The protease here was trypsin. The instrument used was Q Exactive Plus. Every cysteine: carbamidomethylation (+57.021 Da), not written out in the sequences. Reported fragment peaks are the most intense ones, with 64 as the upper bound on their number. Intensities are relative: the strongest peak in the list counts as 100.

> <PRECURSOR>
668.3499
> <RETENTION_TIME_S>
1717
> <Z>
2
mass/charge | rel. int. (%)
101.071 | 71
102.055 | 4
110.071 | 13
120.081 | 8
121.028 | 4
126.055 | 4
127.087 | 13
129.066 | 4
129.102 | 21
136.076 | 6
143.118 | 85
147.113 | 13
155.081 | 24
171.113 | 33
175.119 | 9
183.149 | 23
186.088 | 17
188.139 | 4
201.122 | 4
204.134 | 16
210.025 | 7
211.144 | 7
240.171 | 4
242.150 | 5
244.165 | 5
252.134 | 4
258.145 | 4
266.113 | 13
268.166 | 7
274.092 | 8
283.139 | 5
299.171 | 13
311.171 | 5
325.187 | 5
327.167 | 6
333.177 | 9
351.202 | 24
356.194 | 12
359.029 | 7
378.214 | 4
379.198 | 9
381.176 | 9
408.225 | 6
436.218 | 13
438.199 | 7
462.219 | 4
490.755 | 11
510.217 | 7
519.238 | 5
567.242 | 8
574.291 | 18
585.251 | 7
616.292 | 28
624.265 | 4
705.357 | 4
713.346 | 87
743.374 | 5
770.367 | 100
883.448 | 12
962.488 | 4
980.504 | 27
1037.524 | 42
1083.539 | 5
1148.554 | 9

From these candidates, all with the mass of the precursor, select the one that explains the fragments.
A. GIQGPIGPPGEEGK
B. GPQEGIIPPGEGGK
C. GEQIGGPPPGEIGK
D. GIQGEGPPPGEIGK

It is A, GIQGPIGPPGEEGK.

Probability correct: 0.99
Assigned peaks: 101.071 -> imm(Q), 102.055 -> imm(E), 127.087 -> internal GP-CO, 129.102 -> y1-H2O, 143.118 -> a2, 147.113 -> y1, 155.081 -> internal GP, 171.113 -> b2, 183.149 -> internal PI-CO, 186.088 -> internal QG, 204.134 -> y2, 211.144 -> internal PI, 242.150 -> internal IQ, 252.134 -> internal GPP, 268.166 -> internal GPI, 283.139 -> internal QGP, 299.171 -> b3, 325.187 -> internal GPIG, 333.177 -> y3, 356.194 -> b4, 381.176 -> internal PPGE, 436.218 -> b5-NH3, 462.219 -> y4, 490.755 -> y10 2+, 510.217 -> internal PPGEE, 519.238 -> y5, 567.242 -> internal PPGEEG, 574.291 -> y12-H2O 2+, 616.292 -> y6, 713.346 -> y7, 770.367 -> y8, 883.448 -> y9, 962.488 -> y10-H2O, 980.504 -> y10, 1037.524 -> y11, 1148.554 -> y12-NH3